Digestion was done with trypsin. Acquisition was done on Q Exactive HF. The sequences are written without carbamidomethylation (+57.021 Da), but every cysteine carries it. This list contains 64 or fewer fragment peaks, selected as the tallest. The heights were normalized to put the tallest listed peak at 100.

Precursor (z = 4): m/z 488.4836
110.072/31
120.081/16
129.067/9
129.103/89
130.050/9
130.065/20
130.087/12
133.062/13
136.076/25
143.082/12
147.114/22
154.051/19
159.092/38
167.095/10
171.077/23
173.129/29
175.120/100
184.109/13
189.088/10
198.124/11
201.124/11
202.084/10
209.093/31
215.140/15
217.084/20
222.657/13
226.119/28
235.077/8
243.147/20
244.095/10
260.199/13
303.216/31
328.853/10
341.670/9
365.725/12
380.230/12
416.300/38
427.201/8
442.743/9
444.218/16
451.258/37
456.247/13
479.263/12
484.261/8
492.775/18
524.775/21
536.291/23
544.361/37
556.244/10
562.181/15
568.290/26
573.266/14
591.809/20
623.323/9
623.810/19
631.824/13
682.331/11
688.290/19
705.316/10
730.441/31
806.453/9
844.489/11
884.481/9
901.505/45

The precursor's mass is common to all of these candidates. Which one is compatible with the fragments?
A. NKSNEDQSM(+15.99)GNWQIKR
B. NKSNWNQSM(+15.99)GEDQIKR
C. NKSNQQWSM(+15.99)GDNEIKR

Best fit: A

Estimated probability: 0.98
Ion assignments: 159.092 [imm(W)] | 175.120 [y1] | 202.084 [internal SN] | 226.119 [b2-NH3] | 235.077 [internal SM(+15.99)] | 243.147 [b2] | 244.095 [internal NE] | 303.216 [y2] | 365.725 [y5(2+)] | 416.300 [y3] | 427.201 [b4-NH3] | 442.743 [y7-NH3(2+)] | 444.218 [b4] | 451.258 [y7(2+)] | 492.775 [y8-CH4SO(2+)] | 524.775 [y8(2+)] | 536.291 [y9-CH4SO(2+)] | 544.361 [y4] | 556.244 [b5-NH3] | 568.290 [y9(2+)] | 573.266 [b5] | 623.810 [y10-NH3(2+)] | 688.290 [b6] | 730.441 [y5] | 844.489 [y6] | 884.481 [y7-NH3] | 901.505 [y7]